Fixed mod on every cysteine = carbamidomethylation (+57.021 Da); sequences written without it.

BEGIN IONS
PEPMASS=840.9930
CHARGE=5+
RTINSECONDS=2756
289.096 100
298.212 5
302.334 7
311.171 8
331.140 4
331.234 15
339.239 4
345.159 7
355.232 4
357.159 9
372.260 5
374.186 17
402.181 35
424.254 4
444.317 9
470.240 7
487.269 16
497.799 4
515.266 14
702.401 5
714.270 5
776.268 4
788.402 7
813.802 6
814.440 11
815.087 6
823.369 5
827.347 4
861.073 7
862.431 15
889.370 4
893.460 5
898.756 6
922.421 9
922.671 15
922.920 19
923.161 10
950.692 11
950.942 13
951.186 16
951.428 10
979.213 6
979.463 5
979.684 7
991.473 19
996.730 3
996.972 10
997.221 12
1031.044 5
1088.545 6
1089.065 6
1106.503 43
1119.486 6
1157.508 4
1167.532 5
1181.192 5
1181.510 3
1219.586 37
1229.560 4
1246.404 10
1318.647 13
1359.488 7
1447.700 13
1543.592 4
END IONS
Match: GCALLGMECHVCCPDHKDFKPIKEVIDECEEIIAK
Conf.: very high
Alternatives: none
PTMs: only the fixed ones | Chemical formula: C178H286N48O57S6 | Monoisotopic mass: 4199.9281 Da | Precursor mass error: +0.1 ppm | Matched intensity: 57% | Protein: ornithine carbamoyltransferase (QR46_4600, A0A132NMX2) | Residues: 198-232 | Protein's organism: Giardia duodenalis | Stretches of unproven order: G1-A3, G6-D15, H16-D18, F19-K20, P21-I22, I33-K35
Assigned peaks: 289.096 = b3, 298.212 = internal-ALL, 331.234 = y3, 339.239 = internal-KPI, 345.159 = internal-CAL, 355.232 = internal-ALLG, 374.186 = a4, 402.181 = b4, 444.317 = y4, 487.269 = a5, 515.266 = b5, 702.401 = y6, 788.402 = y13^2, 814.440 = y20^3, 862.431 = y7, 893.460 = y15^2, 991.473 = y8, 1031.044 = y17^2, 1106.503 = y9, 1219.586 = y10, 1229.560 = y30^3, 1318.647 = y11, 1447.700 = y12

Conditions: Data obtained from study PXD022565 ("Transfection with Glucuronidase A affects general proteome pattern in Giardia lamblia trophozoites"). The sample derives from Giardia duodenalis assemblage B. Sample conditions: strain: WBC6; material: trophozoites; genotype: wild type (untransfected); medium: modified TYI-S-33. Digest: trypsin. Instrument used: Q Exactive HF. Fragmentation used: HCD.